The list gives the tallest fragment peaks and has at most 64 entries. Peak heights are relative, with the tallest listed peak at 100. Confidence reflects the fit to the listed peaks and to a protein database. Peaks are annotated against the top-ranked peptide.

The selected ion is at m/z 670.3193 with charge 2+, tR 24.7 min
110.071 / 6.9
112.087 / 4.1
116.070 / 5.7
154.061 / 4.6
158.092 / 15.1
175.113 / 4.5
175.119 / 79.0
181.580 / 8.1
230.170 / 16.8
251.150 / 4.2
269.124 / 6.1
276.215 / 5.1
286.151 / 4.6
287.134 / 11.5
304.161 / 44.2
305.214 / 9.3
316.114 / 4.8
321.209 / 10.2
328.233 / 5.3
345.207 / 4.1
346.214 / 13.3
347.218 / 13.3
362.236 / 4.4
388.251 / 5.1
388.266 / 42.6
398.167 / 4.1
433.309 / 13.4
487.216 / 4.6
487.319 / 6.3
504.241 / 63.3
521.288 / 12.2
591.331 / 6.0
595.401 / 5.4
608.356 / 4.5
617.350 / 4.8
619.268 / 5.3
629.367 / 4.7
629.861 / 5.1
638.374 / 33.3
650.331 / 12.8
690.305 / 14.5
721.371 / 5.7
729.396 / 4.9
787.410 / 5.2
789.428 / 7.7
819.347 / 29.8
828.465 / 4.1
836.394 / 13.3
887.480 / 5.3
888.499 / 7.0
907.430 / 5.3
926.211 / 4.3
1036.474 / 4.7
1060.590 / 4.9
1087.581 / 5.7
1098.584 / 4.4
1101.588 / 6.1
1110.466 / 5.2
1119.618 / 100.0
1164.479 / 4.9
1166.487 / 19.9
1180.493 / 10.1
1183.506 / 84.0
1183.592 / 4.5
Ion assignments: [(112.087, "imm. R-NH3"), (158.092, "y1-NH3"), (175.119, "y1"), (286.151, "y2-H2O"), (287.134, "y2-NH3"), (304.161, "y2"), (305.214, "intact tag"), (316.114, "internal DEA"), (487.216, "y4-NH3"), (504.241, "y4"), (521.288, "b2"), (619.268, "y5"), (650.331, "b3"), (690.305, "y6"), (721.371, "b4"), (819.347, "y7"), (836.394, "b5"), (907.430, "b6"), (1036.474, "b7")]
Putative peptide: (+304.21)-TDEADAEER
Probability correct: 99%
Monoisotopic mass: 1338.6224 Da
Precursor error: +1.2 ppm
Share of listed intensity explained: 39%
Cleavages seen: 7 of 8
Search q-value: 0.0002
From protein: Histone deacetylase 3 (Hdac3, O88895)
Neutral mass: 1338.624 Da

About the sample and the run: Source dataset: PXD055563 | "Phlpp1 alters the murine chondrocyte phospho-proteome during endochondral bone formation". Organism of origin: Mus musculus. Experimental condition: material: chondrocytes; extract: total protein (unenriched); fraction: 08. Protease: trypsin. Run on Orbitrap Fusion Lumos.